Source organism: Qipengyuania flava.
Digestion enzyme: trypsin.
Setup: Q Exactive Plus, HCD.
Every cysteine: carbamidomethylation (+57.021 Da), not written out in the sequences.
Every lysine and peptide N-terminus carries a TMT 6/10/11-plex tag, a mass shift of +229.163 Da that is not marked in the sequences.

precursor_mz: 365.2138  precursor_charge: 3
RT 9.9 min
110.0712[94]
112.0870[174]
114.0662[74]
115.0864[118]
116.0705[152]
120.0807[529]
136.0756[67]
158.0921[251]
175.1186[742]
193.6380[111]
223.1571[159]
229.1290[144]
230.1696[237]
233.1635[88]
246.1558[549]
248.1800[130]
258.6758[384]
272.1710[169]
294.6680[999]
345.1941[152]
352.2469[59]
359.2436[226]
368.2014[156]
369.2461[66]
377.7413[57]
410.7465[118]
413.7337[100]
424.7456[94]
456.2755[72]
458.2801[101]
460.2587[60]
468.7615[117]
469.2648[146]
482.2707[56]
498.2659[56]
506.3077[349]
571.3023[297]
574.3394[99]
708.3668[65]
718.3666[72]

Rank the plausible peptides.
  RSDFIAR, probability 0.99

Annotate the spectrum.
175.1186 [y1], 246.1558 [y2], 359.2436 [y3], 506.3077 [y4], 708.3668 [y6], 193.6380 [b1²⁺], 294.6680 [b3²⁺], 368.2014 [b4²⁺], 424.7456 [b5²⁺], 460.2587 [b6²⁺], 158.0921 [y1-NH3], 229.1290 [y2-NH3], 456.2755 [b2-NH3], 571.3023 [b3-NH3], 718.3666 [b4-NH3], 112.0870 [imm(R-NH3)], 120.0807 [imm(F)], 230.1696 [whole tag]

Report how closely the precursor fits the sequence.
Calc. m/z 365.2154, error -4.3 ppm.

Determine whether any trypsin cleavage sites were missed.
Total missed: 1 (after R1).